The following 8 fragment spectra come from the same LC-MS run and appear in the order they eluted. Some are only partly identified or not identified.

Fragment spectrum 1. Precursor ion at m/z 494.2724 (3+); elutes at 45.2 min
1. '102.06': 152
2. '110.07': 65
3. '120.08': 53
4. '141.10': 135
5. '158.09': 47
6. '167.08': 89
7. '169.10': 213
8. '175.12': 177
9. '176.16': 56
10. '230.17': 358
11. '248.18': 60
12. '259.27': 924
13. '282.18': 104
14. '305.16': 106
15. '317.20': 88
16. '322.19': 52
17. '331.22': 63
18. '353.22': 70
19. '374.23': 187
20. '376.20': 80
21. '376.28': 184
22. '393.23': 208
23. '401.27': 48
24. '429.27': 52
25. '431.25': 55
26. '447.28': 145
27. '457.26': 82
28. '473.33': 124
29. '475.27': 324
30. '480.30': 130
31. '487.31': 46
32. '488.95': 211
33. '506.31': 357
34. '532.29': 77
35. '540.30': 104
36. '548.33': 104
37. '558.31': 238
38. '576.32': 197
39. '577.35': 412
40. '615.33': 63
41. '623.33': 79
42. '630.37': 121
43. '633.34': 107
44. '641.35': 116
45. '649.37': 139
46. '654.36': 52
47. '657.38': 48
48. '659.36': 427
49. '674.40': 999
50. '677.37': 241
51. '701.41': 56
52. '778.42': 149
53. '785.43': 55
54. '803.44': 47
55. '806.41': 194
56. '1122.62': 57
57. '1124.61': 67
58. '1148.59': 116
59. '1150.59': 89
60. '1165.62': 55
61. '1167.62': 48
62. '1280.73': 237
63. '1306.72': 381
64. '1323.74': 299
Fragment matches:
175.12 → y1
322.19 → y2
393.23 → y3
506.31 → y4
577.35 → y5
674.40 → y6
803.44 → y7
317.20 → b1
374.23 → b2
475.27 → b3
576.32 → b4
677.37 → b5
806.41 → b6
158.09 → y1-NH3
305.16 → y2-NH3
376.20 → y3-NH3
657.38 → y6-NH3
785.43 → y7-H2O
457.26 → b3-H2O
558.31 → b4-H2O
659.36 → b5-H2O
447.28 → a3
548.33 → a4
649.37 → a5
778.42 → a6
141.10 → int PA-CO
169.10 → int PA
282.18 → int PAI
353.22 → int PAIA
102.06 → imm. E
120.08 → imm. F
230.17 → cleaved tag
Plausible peptides:
#1 (+229.16)-SGTTTEPAIAFR at M+1 (99%)
Formula: C62[13C]4H107N16[15N]O21; Explained intensity: 59%; Protein: Glucose-6-phosphate isomerase (pgi, P80860)

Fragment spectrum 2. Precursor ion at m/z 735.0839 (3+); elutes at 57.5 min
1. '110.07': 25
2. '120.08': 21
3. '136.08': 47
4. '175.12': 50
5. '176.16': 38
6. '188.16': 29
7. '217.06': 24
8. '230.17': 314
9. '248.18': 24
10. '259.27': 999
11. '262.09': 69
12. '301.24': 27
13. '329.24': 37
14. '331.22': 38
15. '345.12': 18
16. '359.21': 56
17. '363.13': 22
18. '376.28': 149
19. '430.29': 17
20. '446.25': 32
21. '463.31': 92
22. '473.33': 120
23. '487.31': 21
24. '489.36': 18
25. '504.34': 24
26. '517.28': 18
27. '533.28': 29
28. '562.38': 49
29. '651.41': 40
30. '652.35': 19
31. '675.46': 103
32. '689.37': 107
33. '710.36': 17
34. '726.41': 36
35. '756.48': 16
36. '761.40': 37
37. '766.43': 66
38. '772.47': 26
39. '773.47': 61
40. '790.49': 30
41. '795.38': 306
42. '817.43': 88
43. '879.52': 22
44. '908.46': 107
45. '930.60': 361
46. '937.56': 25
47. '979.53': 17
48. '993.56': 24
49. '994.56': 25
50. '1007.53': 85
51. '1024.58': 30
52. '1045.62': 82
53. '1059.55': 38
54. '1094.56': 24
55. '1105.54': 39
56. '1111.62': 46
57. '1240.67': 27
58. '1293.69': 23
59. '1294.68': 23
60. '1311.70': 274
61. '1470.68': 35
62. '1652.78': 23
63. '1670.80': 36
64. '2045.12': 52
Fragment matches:
175.12 → y1
930.60 → y6
1045.62 → y7
329.24 → b1
430.29 → b2
487.31 → b3
689.37 → b5
817.43 → b6
1059.55 → b8
301.24 → a1
230.17 → cleaved tag
Plausible peptides:
#1 (+229.16)-VTGSDQIEVN(+0.98)GLK(+229.16)VER (99%)
Formula: C89[13C]8H165N23[15N]2O32; Explained intensity: 24%; Protein: Ribosomal large subunit pseudouridine synthase B (rluB, P35159)

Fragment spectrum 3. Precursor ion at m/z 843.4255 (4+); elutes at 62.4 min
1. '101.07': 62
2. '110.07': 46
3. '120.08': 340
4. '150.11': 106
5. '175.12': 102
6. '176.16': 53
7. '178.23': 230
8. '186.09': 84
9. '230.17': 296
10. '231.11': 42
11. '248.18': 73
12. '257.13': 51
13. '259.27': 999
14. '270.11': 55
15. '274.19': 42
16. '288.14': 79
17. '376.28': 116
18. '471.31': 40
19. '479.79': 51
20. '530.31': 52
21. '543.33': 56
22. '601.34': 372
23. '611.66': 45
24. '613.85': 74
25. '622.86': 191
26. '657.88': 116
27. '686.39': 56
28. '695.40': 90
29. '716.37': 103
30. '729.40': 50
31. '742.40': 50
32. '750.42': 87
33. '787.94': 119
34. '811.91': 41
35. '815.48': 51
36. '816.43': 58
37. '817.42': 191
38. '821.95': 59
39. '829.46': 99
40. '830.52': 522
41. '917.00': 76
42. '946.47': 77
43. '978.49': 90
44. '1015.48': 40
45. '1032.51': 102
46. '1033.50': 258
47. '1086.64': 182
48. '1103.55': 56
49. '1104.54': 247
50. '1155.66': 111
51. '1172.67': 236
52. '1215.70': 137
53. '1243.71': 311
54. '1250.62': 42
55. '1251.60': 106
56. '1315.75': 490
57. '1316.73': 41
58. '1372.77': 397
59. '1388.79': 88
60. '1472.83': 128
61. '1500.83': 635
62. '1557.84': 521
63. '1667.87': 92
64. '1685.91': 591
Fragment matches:
175.12 → y1
274.19 → y2
530.31 → y4
601.34 → y5
716.37 → y6
817.42 → y7
946.47 → y8
1033.50 → y9
1104.54 → y10
1251.60 → y11
830.52 → b3
479.79 → b4^2
1086.64 → b5
622.86 → b7^2
1315.75 → b8
1372.77 → b9
1500.83 → b10
1557.84 → b11
1685.91 → b12
917.00 → b13^2
1015.48 → y9-H2O
1155.66 → b6-H2O
613.85 → b7-H2O^2
742.40 → b10-NH3^2
1667.87 → b12-H2O
1472.83 → a10
186.09 → int GQ
257.13 → int QQ
101.07 → imm. Q
120.08 → imm. F
230.17 → cleaved tag
Plausible peptides:
#1 (+229.16)-K(+229.16)QN(+0.98)QQSAAGQGQFGTEFASETN(+0.98)AQQVR (80%)
#2 (+229.16)-K(+229.16)Q(+0.98)NQQSAAGQGQFGTEFASETN(+0.98)AQQVR (15%)
Localization is not certain.
Protein: Small, acid-soluble spore protein gamma-type (sspE, P07784)

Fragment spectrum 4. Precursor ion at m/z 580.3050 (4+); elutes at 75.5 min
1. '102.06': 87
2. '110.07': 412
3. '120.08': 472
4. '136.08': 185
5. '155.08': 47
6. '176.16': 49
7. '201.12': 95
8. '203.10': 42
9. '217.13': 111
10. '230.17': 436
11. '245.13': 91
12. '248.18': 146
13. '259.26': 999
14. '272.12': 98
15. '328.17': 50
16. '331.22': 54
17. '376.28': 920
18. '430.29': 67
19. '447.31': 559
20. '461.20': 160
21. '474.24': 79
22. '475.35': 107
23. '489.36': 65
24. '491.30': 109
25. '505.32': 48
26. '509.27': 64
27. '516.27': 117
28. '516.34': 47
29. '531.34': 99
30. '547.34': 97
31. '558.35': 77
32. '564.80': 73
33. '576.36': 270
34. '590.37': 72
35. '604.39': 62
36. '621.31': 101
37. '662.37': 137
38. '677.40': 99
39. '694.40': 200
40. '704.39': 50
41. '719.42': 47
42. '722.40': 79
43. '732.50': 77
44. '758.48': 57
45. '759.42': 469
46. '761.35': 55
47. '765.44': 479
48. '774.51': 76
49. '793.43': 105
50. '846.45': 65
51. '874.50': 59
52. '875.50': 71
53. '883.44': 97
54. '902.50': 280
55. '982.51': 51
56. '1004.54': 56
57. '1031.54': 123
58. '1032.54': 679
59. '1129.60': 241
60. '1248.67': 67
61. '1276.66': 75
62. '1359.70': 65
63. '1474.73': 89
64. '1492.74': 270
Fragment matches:
376.28 → y1
447.31 → y2
576.36 → y3
677.40 → y4
331.22 → b1
430.29 → b2
531.34 → b3
694.40 → b4
765.44 → b5
902.50 → b6
1031.54 → b7
516.27 → b7^2
564.80 → b8^2
558.35 → y3-H2O
874.50 → a6
201.12 → int VT
217.13 → int PF-CO
245.13 → int PF
461.20 → int PFTD
102.06 → imm. E
110.07 → imm. H
120.08 → imm. F
136.08 → imm. Y
230.17 → cleaved tag
875.50 → a6+i
1032.54 → b7+i
Plausible peptides:
#1 (+229.16)-TVTYAHEPFTDFTEAK(+229.16) at M+3 (99%)
Formula: C101[13C]8H161N21[15N]2O32; Explained intensity: 58%; Protein: 1-pyrroline-5-carboxylate dehydrogenase (rocA, P39634)

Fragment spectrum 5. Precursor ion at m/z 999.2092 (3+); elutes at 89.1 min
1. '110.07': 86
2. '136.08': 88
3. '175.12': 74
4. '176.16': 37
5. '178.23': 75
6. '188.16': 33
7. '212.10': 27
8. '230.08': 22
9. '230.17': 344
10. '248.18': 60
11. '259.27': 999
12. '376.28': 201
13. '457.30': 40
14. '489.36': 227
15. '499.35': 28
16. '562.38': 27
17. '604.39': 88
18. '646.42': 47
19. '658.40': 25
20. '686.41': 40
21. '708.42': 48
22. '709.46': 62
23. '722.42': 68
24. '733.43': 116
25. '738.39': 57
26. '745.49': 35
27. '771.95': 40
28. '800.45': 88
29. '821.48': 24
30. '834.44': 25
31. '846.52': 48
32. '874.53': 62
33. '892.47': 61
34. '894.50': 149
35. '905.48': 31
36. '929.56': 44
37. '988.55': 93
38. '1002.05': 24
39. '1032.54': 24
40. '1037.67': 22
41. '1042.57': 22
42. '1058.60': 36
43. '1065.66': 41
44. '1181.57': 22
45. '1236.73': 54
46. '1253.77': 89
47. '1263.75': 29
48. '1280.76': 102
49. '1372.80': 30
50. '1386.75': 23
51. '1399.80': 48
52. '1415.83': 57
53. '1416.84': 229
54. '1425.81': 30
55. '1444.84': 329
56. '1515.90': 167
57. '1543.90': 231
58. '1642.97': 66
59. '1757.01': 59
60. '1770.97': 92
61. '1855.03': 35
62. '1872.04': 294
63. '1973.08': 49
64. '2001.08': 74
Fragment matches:
376.28 → y1
489.36 → y2
604.39 → y3
733.43 → y4
846.52 → y5
457.30 → b3
1065.66 → b8
1280.76 → b11
722.42 → b12^2
771.95 → b13^2
821.48 → b14^2
929.56 → y6-CH4SO
1058.60 → y7-CH4SO
709.46 → b5-NH3
1425.81 → b12-H2O
1037.67 → a8
136.08 → imm. Y
230.17 → cleaved tag
Plausible peptides:
#1 (+229.16)-GGLLRPIEGGTYVVNDEM(+15.99)IEDLK(+229.16) at M+3 (75%)
#2 (+229.16)-GGLLRPIEGGTYVVN(+0.98)DEM(+15.99)IEDLK(+229.16) at M+2 (25%)
Either deamidation, or the instrument picked a heavier isotope.
Protein: Probable butyrate kinase (buk, P54532)

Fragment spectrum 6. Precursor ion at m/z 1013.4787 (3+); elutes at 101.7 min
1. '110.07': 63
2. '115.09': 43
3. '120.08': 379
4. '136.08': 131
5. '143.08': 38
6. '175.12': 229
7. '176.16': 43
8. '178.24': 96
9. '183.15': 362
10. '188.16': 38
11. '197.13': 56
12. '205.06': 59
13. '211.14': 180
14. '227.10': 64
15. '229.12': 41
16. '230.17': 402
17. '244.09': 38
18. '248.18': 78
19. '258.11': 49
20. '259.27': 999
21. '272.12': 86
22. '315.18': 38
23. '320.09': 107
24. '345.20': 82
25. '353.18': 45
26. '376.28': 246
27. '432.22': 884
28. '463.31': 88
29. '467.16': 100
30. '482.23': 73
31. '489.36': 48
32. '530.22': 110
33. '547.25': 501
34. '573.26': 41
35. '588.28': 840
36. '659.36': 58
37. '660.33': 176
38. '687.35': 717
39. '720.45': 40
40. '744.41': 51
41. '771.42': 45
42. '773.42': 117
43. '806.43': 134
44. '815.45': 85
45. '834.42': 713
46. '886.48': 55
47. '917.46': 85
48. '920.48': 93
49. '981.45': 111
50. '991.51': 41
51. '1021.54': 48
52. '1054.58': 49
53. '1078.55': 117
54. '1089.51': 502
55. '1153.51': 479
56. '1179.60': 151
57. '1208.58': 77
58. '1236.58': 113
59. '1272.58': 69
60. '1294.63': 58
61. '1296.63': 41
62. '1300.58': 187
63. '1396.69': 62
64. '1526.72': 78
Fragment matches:
175.12 → y1
432.22 → y4
547.25 → y5
660.33 → y6
773.42 → y7
920.48 → y8
1021.54 → y9
1078.55 → y10
1179.60 → y11
1294.63 → y12
1526.72 → y14
345.20 → b1
588.28 → b3
687.35 → b4
834.42 → b5
1153.51 → b8
1300.58 → b9
530.22 → y5-NH3
917.46 → b6-CH4SO
1089.51 → b8-CH4SO
1236.58 → b9-CH4SO
659.36 → a4
806.43 → a5
1272.58 → a9
183.15 → int PI-CO
205.06 → int M(+15.99)G
211.14 → int PI
229.12 → int IN(+0.98)
244.09 → int QD
258.11 → int GAE
320.09 → int M(+15.99)GD
467.16 → int FM(+15.99)GD
120.08 → imm. F
230.17 → cleaved tag
Plausible peptides:
#1 (+229.16)-DQDVFM(+15.99)GDFPIMTDTGTFIIN(+0.98)GAER at M+2 (90%)
Formula: C130[13C]4H203N30[15N]O45S2; Explained intensity: 74%; Protein: DNA-directed RNA polymerase subunit beta (rpoB, P37870)

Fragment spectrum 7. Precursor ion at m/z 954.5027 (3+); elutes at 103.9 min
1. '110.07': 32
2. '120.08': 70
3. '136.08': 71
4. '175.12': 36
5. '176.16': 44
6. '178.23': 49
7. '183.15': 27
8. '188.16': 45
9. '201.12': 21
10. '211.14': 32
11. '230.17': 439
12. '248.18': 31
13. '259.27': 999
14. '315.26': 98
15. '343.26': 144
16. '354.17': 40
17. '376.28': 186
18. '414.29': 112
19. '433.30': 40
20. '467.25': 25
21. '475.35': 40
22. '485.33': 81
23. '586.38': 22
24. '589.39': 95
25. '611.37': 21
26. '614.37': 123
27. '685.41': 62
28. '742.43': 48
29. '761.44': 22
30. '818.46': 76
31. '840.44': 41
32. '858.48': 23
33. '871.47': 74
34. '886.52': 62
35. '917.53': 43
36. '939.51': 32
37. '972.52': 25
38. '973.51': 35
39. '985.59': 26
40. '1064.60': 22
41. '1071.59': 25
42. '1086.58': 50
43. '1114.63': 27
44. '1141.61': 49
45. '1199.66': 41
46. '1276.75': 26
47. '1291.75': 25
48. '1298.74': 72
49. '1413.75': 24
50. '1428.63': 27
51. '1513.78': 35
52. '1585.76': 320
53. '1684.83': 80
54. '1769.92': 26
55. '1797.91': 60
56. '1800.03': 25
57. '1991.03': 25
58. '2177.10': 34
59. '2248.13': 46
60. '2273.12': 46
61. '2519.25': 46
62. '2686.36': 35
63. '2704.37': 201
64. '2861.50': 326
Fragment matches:
376.28 → y1
475.35 → y2
589.39 → y3
761.44 → y5
818.46 → y6
917.53 → y7
1064.60 → y8
1276.75 → y10
1991.03 → y16
2177.10 → y18
2248.13 → y19
2519.25 → y22
343.26 → b1
414.29 → b2
485.33 → b3
614.37 → b4
685.41 → b5
742.43 → b6
871.47 → b7
972.52 → b8
1071.59 → b9
1585.76 → b13
1684.83 → b14
1797.91 → b15
2273.12 → b20
315.26 → a1
586.38 → a4
1769.92 → a15
2861.50 → precursor
120.08 → imm. F
230.17 → cleaved tag
Plausible peptides:
#1 (+229.16)-LAAEAGETVTFEDVLFVGGDNVK(+229.16) with a sodium ion in place of a proton (+21.982 Da); the site is not settled (90%)
Protein: Large ribosomal subunit protein bL21 (rplU, P26908)

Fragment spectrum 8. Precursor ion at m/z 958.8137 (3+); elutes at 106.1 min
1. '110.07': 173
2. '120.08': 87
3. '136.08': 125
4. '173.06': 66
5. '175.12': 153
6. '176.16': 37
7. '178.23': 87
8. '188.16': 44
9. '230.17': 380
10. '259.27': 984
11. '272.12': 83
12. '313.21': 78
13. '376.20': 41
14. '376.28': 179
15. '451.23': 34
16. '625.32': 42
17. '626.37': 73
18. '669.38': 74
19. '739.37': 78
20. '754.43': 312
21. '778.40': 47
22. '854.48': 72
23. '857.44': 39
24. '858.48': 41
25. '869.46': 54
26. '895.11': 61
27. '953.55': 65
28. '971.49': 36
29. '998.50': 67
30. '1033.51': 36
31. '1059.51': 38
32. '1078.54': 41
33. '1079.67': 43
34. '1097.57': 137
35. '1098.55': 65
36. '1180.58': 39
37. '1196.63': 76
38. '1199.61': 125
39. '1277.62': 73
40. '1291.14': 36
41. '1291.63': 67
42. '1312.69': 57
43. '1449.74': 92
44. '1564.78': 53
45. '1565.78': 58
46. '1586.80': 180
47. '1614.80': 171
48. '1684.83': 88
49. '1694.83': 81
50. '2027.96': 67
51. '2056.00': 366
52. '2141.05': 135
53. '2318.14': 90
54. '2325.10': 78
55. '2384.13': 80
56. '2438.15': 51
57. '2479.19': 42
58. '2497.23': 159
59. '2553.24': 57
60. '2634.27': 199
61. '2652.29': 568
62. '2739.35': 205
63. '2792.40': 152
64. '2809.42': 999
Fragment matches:
175.12 → y1
754.43 → y6
869.46 → y7
998.50 → y8
1097.57 → y9
1196.63 → y10
1684.83 → y14
376.20 → y3-NH3
669.38 → b4-CH4SO
1277.62 → b9-CH4SO
1614.80 → b12-CH4SO
110.07 → imm. H
120.08 → imm. F
136.08 → imm. Y
230.17 → cleaved tag
Plausible peptides:
#1 (+229.16)-M(+15.99)LNELSQEELSHVVEDVYVFAR + a sodium ion in place of a proton (+21.982 Da) (site open) (40%)

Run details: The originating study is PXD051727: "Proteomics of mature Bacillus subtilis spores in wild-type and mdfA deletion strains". The material is from Bacillus subtilis PY79. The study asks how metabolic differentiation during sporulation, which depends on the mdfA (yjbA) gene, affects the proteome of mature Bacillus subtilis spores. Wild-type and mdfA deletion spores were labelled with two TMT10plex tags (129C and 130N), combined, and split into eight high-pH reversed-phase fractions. Experimental condition: strain: PY79; material: mature spores; extract: high pH reversed-phase peptide fraction; fraction: 3. Enzyme used for proteolysis: trypsin. The spectra were recorded on Orbitrap Fusion.